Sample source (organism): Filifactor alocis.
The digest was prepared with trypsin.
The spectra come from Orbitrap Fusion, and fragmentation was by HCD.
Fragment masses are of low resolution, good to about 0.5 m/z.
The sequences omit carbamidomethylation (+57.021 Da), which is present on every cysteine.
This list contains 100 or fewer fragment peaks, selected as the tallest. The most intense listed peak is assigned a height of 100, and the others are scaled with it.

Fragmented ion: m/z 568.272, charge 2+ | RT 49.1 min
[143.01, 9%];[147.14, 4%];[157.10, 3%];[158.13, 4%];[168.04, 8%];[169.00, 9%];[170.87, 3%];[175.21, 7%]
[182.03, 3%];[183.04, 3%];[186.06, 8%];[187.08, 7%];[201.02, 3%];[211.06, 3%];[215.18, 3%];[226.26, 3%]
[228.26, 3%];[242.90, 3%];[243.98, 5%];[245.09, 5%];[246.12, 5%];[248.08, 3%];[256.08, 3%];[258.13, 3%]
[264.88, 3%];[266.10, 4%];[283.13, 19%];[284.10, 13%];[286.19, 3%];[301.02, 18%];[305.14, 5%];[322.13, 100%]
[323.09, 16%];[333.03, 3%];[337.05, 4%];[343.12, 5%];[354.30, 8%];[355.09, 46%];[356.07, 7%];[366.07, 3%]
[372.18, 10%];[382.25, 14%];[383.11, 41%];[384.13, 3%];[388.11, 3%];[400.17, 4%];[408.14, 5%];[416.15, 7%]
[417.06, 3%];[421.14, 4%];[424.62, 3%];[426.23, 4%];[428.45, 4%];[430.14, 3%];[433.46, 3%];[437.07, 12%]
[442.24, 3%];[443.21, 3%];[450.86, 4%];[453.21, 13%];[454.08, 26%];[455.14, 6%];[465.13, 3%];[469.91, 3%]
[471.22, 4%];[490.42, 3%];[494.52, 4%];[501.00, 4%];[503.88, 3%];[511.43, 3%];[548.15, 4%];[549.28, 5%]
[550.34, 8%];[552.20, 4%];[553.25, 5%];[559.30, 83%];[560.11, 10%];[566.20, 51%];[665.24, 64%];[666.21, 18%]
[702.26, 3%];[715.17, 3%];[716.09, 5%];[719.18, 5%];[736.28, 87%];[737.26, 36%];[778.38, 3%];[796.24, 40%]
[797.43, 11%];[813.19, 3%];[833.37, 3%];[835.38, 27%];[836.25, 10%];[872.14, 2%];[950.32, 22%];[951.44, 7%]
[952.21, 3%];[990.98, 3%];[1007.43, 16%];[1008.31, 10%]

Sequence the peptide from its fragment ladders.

Since the precursor at m/z 568.272 has charge 2+, its neutral mass is 1134.529 Da.

y ions read from the C-terminal end; the starting point is water plus a proton (19.018):
y2 322.13: +303.11 = a gap that fits F + R, or M(+15.99) + R (order open)
y3 437.07: +114.94 = D
y4 566.20: +129.13 = E
y5 665.24: +99.04 = V
y6 736.28: +71.04 = A
y7 835.38: +99.10 = V
y8 950.32: +114.94 = D
y9 1007.43: +57.11 = G
How far from the last y ion to MH+? 128.11 = K/Q

We read the b series from the N-terminus, starting from a proton (1.007):
b2 186.06: +185.05 = a gap that fits A + N, or G + K/Q (order open)
b3 301.02: +114.96 = D
b4 400.17: +99.15 = V
b5 471.22: +71.05 = A

Combined: (K/Q)GDVAVED{303.11}. These steps give only the mass of each gap.

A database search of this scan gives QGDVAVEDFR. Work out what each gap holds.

- FR: calculated 303.170, observed 303.11
Total: 1134.531 Da calculated, 1134.529 Da from the precursor.

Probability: 0.99
Annotated peaks:
ion	m/z
b2-H2O+	168.04
b2-NH3+	169.00
b2+	186.06
b3-H2O+	283.13
b3+	301.02
y2+	322.13
a4+	372.18
b4-NH3+	383.11
b4-NH3+ M+1	384.13
b4+	400.17
y3+	437.07
b5-H2O+	453.21
b5-NH3+	454.08
b5-NH3+ M+1	455.14
b5+	471.22
y4-H2O+	548.15
b6-H2O+	552.20
b6-NH3+	553.25
prec-H2O++	559.30
y4+	566.20
y5+	665.24
y5+ M+1	666.21
y6+	736.28
y6+ M+1	737.26
b8-H2O+	796.24
b8-H2O+ M+1	797.43
y7+	835.38
y7+ M+1	836.25
y8+	950.32
y8+ M+1	951.44
y9+	1007.43
y9+ M+1	1008.31